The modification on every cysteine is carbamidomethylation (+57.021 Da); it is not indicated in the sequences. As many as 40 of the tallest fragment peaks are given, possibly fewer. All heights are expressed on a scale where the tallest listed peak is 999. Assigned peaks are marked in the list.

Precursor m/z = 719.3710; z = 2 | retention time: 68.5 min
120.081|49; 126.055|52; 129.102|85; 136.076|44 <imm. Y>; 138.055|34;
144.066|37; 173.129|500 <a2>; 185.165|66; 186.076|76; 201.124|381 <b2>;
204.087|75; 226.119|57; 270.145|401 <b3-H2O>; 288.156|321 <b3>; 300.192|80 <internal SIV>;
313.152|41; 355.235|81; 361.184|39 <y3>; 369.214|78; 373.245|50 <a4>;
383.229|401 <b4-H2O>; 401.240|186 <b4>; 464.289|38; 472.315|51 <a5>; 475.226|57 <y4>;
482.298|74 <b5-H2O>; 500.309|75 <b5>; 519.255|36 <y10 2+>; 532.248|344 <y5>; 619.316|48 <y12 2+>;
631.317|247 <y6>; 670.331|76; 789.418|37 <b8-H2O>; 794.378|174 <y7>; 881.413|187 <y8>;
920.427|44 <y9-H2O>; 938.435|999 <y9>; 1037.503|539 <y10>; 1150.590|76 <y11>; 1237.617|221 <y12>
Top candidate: SISIVGSYVGNRAD
Certainty: 99%
Modifications: none
Theoretical neutral mass: 1436.7260 Da
Intensity explained: 87%
Protein match: Alcohol dehydrogenase 1 (ADH1, P00330)
Position in protein: 288-301
Taxon: Saccharomyces cerevisiae
Measured neutral mass: 1436.727 Da
Order not fixed by the main ion series: S1-I2, R12-D14

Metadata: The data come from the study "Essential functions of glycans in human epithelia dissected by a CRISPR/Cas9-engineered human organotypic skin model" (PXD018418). The sample under study is from Homo sapiens. Cell lysis in RapiGest, reduction/alkylation, trypsin/chymotrypsin/Glu-C digestion, C18 cleanup, neuraminidase, Jacalin LWAC enrichment of O-GalNAc glycopeptides, high-pH reversed-phase fractionation; Orbitrap Fusion Lumos with ETD/HCD. Sample details: run type: fraction series; strain: N/TERT-1 keratinocytes; material: cells; medium: Keratinocyte Serum-free Medium; extract: Jacalin LWAC O-GalNAc glycopeptide enrichment after neuraminidase; fraction: high pH fraction 3. The protein sample was treated with trypsin for digestion. The experiment used Orbitrap Fusion Lumos as its mass spectrometer.